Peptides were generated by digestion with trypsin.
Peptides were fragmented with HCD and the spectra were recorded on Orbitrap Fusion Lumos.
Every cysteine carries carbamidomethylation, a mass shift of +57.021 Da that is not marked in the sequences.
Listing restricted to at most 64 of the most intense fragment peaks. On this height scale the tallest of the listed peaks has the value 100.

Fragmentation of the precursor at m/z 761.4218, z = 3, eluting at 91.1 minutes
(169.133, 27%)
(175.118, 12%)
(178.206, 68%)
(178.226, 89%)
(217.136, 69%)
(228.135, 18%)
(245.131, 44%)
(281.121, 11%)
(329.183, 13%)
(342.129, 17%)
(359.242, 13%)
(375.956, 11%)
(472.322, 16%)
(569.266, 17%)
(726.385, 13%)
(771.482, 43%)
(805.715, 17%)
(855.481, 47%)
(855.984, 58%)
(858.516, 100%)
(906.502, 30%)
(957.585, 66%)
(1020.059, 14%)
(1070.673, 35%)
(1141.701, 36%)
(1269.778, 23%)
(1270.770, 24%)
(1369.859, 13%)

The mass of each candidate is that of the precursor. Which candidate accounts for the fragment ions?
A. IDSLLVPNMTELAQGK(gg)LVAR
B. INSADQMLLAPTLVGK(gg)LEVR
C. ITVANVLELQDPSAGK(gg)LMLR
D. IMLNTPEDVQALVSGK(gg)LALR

D fits best.

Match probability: 99%
Peak annotations: 175.118 is y1, 217.136 is a2, 228.135 is internal-LN, 245.131 is b2, 329.183 is internal-LNT, 342.129 is internal-PED, 359.242 is y3, 472.322 is y4, 771.482 is y6, 855.481 is y15++, 855.984 is y15++ isotope, 858.516 is y7, 957.585 is y8, 1070.673 is y9, 1141.701 is y10, 1269.778 is y11, 1270.770 is y11 isotope